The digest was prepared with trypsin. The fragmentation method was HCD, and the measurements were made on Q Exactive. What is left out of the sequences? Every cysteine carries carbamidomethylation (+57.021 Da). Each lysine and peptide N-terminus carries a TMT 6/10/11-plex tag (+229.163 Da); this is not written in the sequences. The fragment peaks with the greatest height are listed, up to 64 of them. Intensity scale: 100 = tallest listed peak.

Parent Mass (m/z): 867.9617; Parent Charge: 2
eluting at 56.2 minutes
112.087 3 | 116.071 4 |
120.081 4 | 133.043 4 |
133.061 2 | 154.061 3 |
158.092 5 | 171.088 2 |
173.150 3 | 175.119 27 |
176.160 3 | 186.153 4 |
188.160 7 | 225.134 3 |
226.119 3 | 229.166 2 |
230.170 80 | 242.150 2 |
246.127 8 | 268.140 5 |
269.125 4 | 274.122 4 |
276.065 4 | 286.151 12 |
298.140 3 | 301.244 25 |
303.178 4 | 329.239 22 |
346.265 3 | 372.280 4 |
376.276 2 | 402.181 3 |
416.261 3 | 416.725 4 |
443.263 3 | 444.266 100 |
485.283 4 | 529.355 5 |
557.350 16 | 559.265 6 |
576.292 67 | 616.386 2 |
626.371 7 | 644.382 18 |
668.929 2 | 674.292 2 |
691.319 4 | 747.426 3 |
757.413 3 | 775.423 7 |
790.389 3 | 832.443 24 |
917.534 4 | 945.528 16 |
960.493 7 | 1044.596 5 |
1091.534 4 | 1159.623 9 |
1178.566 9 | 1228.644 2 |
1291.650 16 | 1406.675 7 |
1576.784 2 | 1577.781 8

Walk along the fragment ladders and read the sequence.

The precursor is at m/z 867.9617, its charge is 2+, and its neutral mass is 1733.909 Da.

y ladder, read from the C-terminal end, beginning with water plus a proton (19.018):
y1 175.119: +156.101 = R
y2 303.178: +128.059 = Q
y3 416.261: +113.083 = L/I
y4 576.292: +160.031 = C(+57.02)
y5 691.319: +115.027 = D
y6 790.389: +99.070 = V
y8 960.493: +170.104 = a gap consistent with A + V, or G + L/I
y9 1091.534: +131.041 = M
y10 1178.566: +87.032 = S
y11 1291.650: +113.084 = L/I
y12 1406.675: +115.025 = D
The whole peptide (MH+) lies 328.24 above the last y ion, matching V with the terminal +229.16

The b series is read from the N-terminus and starts from a proton (1.007):
b1 329.239: +328.232 = V with the terminal +229.16
b2 444.266: +115.027 = D
b3 557.350: +113.084 = L/I
b4 644.382: +87.032 = S
b5 775.423: +131.041 = M
b6 832.443: +57.020 = G
b7 945.528: +113.085 = L/I
b8 1044.596: +99.068 = V
b9 1159.623: +115.027 = D

Matched to VDISMGLVDCIQR, 1733.901 Da calc. Caveat: nothing in these steps tells L from I.

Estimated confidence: almost certain
Peak identities:
112.087: imm R-17
133.043: imm C(cam)
158.092: y1-17
175.119: y1
230.170: whole tag
242.150: int. IQ
246.127: int. CI-28
274.122: int. CI
276.065: int. DC
286.151: y2-17
301.244: a1
303.178: y2
329.239: b1
402.181: int. CIQ
416.261: y3
444.266: b2
529.355: a3
557.350: b3
559.265: y4-17
576.292: y4
616.386: a4
626.371: b4-18
644.382: b4
674.292: y5-17
691.319: y5
747.426: a5
757.413: b5-18
775.423: b5
790.389: y6
832.443: b6
917.534: a7
945.528: b7
960.493: y8
1044.596: b8
1091.534: y9
1159.623: b9
1178.566: y10
1291.650: y11
1406.675: y12